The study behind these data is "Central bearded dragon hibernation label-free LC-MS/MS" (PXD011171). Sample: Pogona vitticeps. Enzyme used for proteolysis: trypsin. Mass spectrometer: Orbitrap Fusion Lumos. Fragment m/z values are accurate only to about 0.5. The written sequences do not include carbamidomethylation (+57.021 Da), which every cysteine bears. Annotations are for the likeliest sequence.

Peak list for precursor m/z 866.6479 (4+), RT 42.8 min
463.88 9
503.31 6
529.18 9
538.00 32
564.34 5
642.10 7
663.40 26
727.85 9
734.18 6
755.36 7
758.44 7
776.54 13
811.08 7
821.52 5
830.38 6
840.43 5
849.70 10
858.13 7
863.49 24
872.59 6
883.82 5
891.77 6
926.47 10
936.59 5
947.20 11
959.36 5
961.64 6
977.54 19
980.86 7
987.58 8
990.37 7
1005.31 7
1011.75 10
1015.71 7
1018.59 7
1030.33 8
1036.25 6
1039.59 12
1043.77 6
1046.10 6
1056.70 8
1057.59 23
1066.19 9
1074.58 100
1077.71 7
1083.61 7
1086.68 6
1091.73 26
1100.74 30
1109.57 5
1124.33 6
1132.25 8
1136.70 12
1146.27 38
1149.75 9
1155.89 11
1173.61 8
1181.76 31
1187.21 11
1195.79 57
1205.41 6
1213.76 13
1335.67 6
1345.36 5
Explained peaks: y4 (503.31) | y5 (663.40) | y6 (776.54) | y7 (863.49) | y8 (977.54) | y9 (1074.58) | y9++ (538.00) | y10 (1173.61) | y17++ (947.20) | y18++ (1011.75) | y19++ (1091.73) | y20++ (1155.89) | b5 (564.34) | b8 (926.47) | b8++ (463.88) | b9 (1039.59) | b16++ (936.59) | b18++ (1015.71) | b19++ (1066.19) | b20++ (1146.27) | b21++ (1195.79) | y6-H2O (758.44) | b24-H2O++ (1335.67)
Peptide: AHKQVCSDINECESGRGTTCVPNSICINTR (high, 99%)
Mods: only the fixed ones | Theoretical neutral mass: 3462.5497 Da | Share of listed intensity explained: 56% | Backbone bonds with an ion: 17 of 29 | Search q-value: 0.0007 | Protein match: Cartilage oligomeric matrix protein isoform X1 (COMP, A0A6J0SSA3) | Residues the ladder does not order: A1-V5, C6-D8, S14-R16, G17-T18, I27-R30